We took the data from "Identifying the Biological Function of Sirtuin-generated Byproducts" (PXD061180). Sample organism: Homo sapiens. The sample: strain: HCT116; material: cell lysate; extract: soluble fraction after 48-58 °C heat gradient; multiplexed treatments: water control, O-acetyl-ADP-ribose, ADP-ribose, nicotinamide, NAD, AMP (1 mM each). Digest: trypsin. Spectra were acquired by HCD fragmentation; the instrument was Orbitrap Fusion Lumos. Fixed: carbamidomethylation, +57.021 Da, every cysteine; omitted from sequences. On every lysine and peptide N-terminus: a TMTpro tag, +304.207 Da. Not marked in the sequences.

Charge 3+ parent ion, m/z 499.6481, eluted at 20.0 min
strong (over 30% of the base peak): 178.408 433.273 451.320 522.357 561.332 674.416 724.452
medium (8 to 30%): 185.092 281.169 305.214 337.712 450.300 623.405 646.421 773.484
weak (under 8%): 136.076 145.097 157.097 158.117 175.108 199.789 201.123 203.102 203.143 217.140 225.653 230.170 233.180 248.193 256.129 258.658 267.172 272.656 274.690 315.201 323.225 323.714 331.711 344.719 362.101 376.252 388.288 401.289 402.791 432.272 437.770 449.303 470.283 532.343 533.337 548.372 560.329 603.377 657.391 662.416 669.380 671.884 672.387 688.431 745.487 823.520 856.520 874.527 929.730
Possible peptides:
* QQLVTTAK - 99%
Matched intensity: 68%
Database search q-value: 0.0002
Protein match: Probable helicase with zinc finger domain (HELZ, P42694)
Position in protein: 397-404
Species: Homo sapiens
Observed mass: 1495.922 Da
Order taken from the database: none
Annotation: 175.108 [TT-CO internal] | 185.092 [TT-H2O internal] | 201.123 [VT internal] | 203.102 [TT internal] | 305.214 [tag ion] | 433.273 [b1] | 451.320 [y1] | 522.357 [y2] | 533.337 [a2] | 561.332 [b2] | 623.405 [y3] | 646.421 [a3] | 657.391 [b3-NH3] | 674.416 [b3] | 724.452 [y4] | 745.487 [a4] | 773.484 [b4] | 823.520 [y5] | 856.520 [b5-H2O] | 874.527 [b5]